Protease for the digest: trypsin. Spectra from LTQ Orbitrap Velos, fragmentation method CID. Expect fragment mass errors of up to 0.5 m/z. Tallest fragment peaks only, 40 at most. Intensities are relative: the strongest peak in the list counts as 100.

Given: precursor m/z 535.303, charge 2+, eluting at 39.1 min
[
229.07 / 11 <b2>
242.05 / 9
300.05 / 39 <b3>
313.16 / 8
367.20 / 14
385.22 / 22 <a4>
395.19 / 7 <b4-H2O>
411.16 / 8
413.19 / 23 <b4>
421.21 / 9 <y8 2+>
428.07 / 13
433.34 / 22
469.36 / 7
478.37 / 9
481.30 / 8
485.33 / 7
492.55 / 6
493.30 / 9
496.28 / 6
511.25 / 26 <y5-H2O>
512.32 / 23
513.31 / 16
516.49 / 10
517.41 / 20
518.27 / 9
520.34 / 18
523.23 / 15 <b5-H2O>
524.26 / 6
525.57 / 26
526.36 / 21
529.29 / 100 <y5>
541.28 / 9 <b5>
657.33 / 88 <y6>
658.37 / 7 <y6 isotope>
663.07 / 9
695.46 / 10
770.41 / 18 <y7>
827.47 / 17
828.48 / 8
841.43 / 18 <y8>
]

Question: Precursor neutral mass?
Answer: (m/z − 1.00728) × 2 = 1068.591 Da.

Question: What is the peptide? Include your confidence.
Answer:
  LDALQPSGIR, firm

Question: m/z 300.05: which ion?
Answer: The peak at m/z 300.05 is b3: the first 3 residues (LDA), charge 1+.

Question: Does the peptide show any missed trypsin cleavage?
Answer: It has none.